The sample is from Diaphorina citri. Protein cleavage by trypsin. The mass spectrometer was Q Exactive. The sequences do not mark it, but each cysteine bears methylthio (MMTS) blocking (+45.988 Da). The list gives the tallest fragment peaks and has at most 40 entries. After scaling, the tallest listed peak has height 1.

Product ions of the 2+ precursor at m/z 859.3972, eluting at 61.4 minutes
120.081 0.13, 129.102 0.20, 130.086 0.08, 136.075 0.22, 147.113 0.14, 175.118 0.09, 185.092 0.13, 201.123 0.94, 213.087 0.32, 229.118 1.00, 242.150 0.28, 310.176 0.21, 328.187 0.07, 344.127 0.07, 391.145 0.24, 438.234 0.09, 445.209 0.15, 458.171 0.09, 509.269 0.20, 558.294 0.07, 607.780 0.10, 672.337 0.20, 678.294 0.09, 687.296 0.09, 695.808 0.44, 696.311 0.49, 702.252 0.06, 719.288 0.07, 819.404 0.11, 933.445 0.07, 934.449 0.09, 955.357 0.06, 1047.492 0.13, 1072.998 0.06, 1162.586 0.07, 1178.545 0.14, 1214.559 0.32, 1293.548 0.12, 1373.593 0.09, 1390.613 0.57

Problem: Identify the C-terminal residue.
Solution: Lysine (K)

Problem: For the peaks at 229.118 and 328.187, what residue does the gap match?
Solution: Gap: 99.069 | Match: valine (V) | Residue mass: 99.068

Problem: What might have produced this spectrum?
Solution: DLVPDMNNFYAQYK, 0.99

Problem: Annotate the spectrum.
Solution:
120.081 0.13 Imm-F, 129.102 0.20 y1-H2O, 130.086 0.08 y1-NH3, 136.075 0.22 Imm-Y, 147.113 0.14 y1, 175.118 0.09 ?, 185.092 0.13 int(PD-CO), 201.123 0.94 a2, 213.087 0.32 int(PD), 229.118 1.00 b2, 242.150 0.28 ?, 310.176 0.21 y2, 328.187 0.07 b3, 344.127 0.07 int(PDM), 391.145 0.24 ?, 438.234 0.09 y3, 445.209 0.15 ?, 458.171 0.09 int(PDMN), 509.269 0.20 y4, 558.294 0.07 ?, 607.780 0.10 ?, 672.337 0.20 y5, 678.294 0.09 ?, 687.296 0.09 y11-NH3^2+, 695.808 0.44 y11^2+, 696.311 0.49 y11^2+ 13C, 702.252 0.06 ?, 719.288 0.07 ?, 819.404 0.11 y6, 933.445 0.07 y7, 934.449 0.09 ?, 955.357 0.06 ?, 1047.492 0.13 y8, 1072.998 0.06 ?, 1162.586 0.07 ?, 1178.545 0.14 ?, 1214.559 0.32 ?, 1293.548 0.12 y10, 1373.593 0.09 y11-NH3, 1390.613 0.57 y11

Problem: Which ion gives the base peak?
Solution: m/z 229.118, ion b2, the first 2 residues (DL), charge 1+.

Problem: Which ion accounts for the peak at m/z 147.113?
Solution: That's y1 at m/z 147.113, in other words the last residue (K), charge 1+.